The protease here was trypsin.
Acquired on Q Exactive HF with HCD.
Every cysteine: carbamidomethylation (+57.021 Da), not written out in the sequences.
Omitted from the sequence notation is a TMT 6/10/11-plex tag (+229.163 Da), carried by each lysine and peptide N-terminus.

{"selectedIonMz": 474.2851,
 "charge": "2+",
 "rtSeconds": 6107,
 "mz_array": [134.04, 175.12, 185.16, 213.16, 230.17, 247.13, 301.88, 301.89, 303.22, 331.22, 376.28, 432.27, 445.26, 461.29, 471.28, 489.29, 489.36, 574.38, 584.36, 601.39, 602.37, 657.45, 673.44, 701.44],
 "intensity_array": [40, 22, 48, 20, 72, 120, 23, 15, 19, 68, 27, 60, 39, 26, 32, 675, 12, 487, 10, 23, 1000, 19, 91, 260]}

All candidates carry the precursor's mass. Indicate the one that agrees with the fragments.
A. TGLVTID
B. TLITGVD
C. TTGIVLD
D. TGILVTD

TTGIVLD, candidate C.

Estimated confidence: 0.99
Fragment ions: {"602.37": "b4", "489.29": "b3", "574.38": "a4", "701.44": "b5", "247.13": "y2", "673.44": "a5", "230.17": "whole tag", "331.22": "b1", "432.27": "b2", "185.16": "internal IV-CO", "134.04": "y1", "471.28": "b3-H2O", "461.29": "a3", "213.16": "internal IV", "303.22": "a1", "584.36": "b4-H2O"}